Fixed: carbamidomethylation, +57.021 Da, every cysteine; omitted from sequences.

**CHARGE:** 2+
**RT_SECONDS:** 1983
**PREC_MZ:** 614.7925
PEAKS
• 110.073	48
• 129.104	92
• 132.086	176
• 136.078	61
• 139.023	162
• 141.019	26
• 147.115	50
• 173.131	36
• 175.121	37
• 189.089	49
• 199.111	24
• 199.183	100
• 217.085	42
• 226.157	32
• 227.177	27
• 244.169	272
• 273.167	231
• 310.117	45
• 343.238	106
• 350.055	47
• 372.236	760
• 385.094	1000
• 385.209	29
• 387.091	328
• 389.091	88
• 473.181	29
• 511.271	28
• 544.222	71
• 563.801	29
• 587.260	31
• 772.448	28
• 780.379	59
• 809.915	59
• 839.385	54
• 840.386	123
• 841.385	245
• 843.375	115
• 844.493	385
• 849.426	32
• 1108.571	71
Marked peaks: -
Hits: none found

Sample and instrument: The proteins underwent trypsin digestion. Recorded with HCD fragmentation (instrument: Q Exactive HF-X).